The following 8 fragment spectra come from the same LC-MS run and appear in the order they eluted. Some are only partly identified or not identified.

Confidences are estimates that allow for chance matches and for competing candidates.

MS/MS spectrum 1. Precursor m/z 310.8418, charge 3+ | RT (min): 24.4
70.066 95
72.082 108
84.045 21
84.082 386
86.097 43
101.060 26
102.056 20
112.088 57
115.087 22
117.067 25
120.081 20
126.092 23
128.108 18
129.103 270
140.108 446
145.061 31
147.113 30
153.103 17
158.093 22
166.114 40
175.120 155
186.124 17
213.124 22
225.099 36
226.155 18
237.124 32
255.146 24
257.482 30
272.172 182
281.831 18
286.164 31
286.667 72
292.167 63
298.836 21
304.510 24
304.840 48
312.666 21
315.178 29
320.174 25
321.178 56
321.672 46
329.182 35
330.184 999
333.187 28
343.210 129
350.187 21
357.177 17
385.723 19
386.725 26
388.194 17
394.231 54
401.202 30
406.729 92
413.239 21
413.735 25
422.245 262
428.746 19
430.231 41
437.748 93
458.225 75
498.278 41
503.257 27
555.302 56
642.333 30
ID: SK(prop)SGSRPR, probable, 90%
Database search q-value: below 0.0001
Identified fragments: 70.066 = immonium P | 112.088 = immonium R-NH3 | 117.067 = int. SG-CO | 145.061 = int. SG | 158.093 = y1-NH3 | 175.120 = y1 | 255.146 = y2-NH3 | 272.172 = y2 | 281.831 = y7^3 | 286.667 = y5^2 | 304.840 = prec-H2O^3 | 321.672 = y6-NH3^2 | 329.182 = int. K(prop)SG | 388.194 = int. SGSR | 413.239 = y7-H2O^2 | 413.735 = y7-NH3^2 | 422.245 = y7^2 | 498.278 = y4-NH3 | 555.302 = y5-NH3

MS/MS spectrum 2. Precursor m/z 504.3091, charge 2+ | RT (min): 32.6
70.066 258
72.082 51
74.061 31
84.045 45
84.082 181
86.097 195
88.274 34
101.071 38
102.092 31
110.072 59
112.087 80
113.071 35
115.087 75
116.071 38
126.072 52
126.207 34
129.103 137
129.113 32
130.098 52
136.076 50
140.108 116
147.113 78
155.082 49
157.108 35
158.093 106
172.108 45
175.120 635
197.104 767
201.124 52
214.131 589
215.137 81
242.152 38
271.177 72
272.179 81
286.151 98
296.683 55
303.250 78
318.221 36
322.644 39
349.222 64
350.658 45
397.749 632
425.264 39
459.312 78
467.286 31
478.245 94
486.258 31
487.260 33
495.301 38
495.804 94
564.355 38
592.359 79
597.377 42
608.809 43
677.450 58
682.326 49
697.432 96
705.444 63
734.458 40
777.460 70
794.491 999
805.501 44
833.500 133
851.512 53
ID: GRPPK(prop)LQR, probable, 90%
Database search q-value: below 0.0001
Identified fragments: 70.066 = immonium P | 84.045 = immonium Q-NH3 | 86.097 = immonium L/I | 101.071 = immonium Q | 112.087 = immonium R-NH3 | 129.113 = immonium R | 157.108 = y1-H2O | 158.093 = y1-NH3 | 175.120 = y1 | 197.104 = b2-NH3 | 214.131 = b2 | 242.152 = int. LQ | 286.151 = y2-NH3 | 296.683 = b5^2 | 349.222 = y5^2 | 397.749 = y6^2 | 467.286 = y7-NH3^2 | 495.301 = prec-H2O^2 | 592.359 = b5 | 677.450 = a6 | 697.432 = y5 | 705.444 = b6 | 777.460 = y6-NH3 | 794.491 = y6 | 833.500 = b7

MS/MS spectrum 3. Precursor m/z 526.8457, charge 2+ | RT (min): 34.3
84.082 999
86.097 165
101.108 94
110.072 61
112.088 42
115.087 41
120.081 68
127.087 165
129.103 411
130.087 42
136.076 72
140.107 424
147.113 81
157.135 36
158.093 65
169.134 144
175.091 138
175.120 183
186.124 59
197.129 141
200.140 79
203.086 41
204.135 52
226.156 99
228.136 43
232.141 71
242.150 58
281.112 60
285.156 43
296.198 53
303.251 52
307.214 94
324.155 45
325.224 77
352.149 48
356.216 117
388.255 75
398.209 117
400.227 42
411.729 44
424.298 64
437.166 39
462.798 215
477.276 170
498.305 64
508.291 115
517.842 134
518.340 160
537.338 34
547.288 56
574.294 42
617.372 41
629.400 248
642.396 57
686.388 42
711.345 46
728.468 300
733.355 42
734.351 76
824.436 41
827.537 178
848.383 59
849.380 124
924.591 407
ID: KPVVGK(prop)K(prop)GK, probable, 85%
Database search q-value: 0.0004
Identified fragments: 84.082 = immonium K-NH3 | 101.108 = a1 | 129.103 = y1-H2O | 130.087 = y1-NH3 | 147.113 = y1 | 186.124 = y2-H2O | 204.135 = y2 | 226.156 = b2 | 296.198 = int. PVV | 307.214 = b3-H2O | 325.224 = b3 | 388.255 = y3 | 462.798 = y8^2 | 517.842 = prec-H2O^2 | 518.340 = prec-H2O^2 iso1 | 537.338 = int. PVVGK(prop) | 629.400 = y5 | 728.468 = y6 | 827.537 = y7 | 924.591 = y8

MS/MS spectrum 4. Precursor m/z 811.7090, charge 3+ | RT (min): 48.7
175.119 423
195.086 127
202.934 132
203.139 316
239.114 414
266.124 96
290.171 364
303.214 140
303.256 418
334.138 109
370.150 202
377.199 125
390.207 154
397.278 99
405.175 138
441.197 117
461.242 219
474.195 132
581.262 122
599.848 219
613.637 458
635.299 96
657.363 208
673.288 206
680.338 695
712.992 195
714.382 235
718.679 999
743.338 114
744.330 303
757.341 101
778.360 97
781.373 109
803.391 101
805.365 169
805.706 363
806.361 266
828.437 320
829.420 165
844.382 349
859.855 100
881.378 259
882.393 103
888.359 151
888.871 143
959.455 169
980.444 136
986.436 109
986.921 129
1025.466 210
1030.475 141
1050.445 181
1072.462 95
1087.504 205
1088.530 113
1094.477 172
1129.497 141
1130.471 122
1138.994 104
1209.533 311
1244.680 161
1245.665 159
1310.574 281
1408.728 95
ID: YDDAERRFYEQMNGPVAGASR as its M+1 isotope, probable, 90%
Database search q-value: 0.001
Identified fragments: 175.119 = y1 | 390.207 = y4 | 461.242 = y5 | 657.363 = y7 | 673.288 = b10^2 | 714.382 = y8 | 805.365 = prec-H2O^3 | 805.706 = prec-NH3^3 | 828.437 = y9 | 859.855 = b13^2 | 888.359 = b14^2 | 959.455 = y10 | 986.436 = b16^2 | 1050.445 = b18^2 | 1087.504 = y11 | 1129.497 = b20^2

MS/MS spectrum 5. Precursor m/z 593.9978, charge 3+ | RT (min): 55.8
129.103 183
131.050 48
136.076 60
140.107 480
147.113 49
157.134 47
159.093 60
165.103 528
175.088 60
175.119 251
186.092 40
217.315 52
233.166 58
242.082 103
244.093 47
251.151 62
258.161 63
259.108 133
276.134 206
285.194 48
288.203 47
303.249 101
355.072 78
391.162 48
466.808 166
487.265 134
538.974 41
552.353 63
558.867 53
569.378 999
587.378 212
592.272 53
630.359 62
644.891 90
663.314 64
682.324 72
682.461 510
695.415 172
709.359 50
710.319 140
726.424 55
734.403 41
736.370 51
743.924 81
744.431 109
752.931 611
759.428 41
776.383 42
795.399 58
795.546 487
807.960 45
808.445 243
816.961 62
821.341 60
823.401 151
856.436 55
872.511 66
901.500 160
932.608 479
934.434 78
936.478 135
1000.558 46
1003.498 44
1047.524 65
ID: FQDTDGK(prop)HLLPK(prop)IR, probable, 90%
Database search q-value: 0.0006
Identified fragments: 175.119 = y1 | 244.093 = int. QD | 251.151 = int. HL | 259.108 = b2-NH3 | 276.134 = b2 | 285.194 = y4^2 | 288.203 = y2 | 391.162 = b3 | 466.808 = y7^2 | 552.353 = y4-NH3 | 558.867 = y8^2 | 569.378 = y4 | 587.378 = y9^2 | 644.891 = y10^2 | 682.461 = y5 | 695.415 = y11^2 | 743.924 = y12-H2O^2 | 744.431 = y12-H2O^2 iso1 | 752.931 = y12^2 | 795.546 = y6 | 807.960 = y13-H2O^2 | 808.445 = y13-NH3^2 | 816.961 = y13^2 | 932.608 = y7

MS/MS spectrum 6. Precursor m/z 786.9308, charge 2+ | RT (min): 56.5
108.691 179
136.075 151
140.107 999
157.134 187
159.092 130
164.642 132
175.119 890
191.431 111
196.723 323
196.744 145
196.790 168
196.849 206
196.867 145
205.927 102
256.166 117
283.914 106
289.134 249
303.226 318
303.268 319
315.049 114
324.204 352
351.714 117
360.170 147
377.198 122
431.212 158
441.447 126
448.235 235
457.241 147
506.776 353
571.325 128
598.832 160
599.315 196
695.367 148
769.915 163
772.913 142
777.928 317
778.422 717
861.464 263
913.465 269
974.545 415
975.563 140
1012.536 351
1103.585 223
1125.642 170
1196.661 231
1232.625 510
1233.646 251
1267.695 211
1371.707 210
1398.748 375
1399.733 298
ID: K(prop)REELSNVLAAMR, likely, 75%; (prop)-KREELSNVLAAMR, unlikely, 15%
The doubt is over which residue is modified.
Identified fragments for the first candidate: 157.134 = a1 | 175.119 = y1 | 256.166 = int. LAA | 289.134 = y2-NH3 | 324.204 = b2-NH3 | 360.170 = y3-NH3 | 377.198 = y3 | 431.212 = y4-NH3 | 448.235 = y4 | 457.241 = b7^2 | 506.776 = b8^2 | 598.832 = b10^2 | 599.315 = b4 | 695.367 = b5-NH3 | 777.928 = prec-H2O^2 | 778.422 = prec-NH3^2 | 861.464 = y8 | 913.465 = b7 | 974.545 = y9 | 1012.536 = b8 | 1103.585 = y10 | 1125.642 = b9 | 1196.661 = b10 | 1232.625 = y11 | 1267.695 = b11 | 1371.707 = y12-NH3 | 1398.748 = b12

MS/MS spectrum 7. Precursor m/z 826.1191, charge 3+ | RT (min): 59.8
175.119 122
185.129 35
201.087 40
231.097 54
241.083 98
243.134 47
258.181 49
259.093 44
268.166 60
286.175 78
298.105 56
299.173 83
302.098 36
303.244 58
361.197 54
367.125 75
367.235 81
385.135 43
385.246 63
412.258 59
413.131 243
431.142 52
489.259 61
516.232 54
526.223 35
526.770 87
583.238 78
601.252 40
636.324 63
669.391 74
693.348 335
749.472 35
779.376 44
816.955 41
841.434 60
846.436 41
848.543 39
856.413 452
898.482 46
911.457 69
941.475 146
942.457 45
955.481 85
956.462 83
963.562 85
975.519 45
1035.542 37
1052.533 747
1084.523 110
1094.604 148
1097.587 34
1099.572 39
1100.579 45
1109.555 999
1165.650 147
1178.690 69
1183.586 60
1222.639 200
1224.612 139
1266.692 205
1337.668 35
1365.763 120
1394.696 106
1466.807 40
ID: IANLLKPDK(prop)EIVQDGDHMIIR as its M+2 isotope, possible, 40%
Identified fragments: 175.119 = y1 | 185.129 = b2 | 299.173 = b3 | 367.235 = b7-NH3^2 | 412.258 = b4 | 669.391 = y5 | 841.434 = y7 | 911.457 = y15^2 | 956.462 = y8 | 975.519 = y16^2 | 1084.523 = y9 | 1178.690 = b10 | 1183.586 = y10

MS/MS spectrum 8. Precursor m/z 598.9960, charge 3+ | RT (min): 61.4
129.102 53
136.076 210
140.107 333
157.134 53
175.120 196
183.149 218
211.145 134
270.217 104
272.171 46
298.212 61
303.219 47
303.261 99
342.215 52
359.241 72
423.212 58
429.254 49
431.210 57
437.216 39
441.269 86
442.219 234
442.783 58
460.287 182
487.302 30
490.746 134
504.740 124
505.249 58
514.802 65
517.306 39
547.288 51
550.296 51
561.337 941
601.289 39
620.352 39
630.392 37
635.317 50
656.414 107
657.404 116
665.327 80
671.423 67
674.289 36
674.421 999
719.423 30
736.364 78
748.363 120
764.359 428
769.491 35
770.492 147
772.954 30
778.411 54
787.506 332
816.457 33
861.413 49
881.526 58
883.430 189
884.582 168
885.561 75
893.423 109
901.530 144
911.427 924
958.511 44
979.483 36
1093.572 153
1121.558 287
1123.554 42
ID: YSLRDEFPLLTTK(prop)R, probable, 90%
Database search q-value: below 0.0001
Identified fragments: 136.076 = immonium Y | 175.120 = y1 | 183.149 = int. PL-CO | 211.145 = int. PL | 342.215 = y2-NH3 | 359.241 = y2 | 442.783 = y7^2 | 460.287 = y3 | 504.740 = b8^2 | 561.337 = y4 | 635.317 = b5 | 656.414 = y5-H2O | 674.421 = y5 | 736.364 = a6 | 764.359 = b6 | 769.491 = y6-H2O | 787.506 = y6 | 816.457 = y13^2 | 883.430 = a7 | 893.423 = b7-H2O | 911.427 = b7 | 1093.572 = a9 | 1121.558 = b9

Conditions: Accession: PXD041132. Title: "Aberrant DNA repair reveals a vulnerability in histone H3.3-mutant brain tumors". This sample is of Homo sapiens origin. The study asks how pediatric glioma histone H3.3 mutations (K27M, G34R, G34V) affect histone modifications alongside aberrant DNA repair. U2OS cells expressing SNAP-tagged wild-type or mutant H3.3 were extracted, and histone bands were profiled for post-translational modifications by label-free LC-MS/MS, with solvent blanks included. Sample details: strain: U2OS; material: cells (histone gel bands from total extract). The protein sample was treated with trypsin for digestion. Mass spectrometer: Q Exactive HF. Fragmentation method: HCD.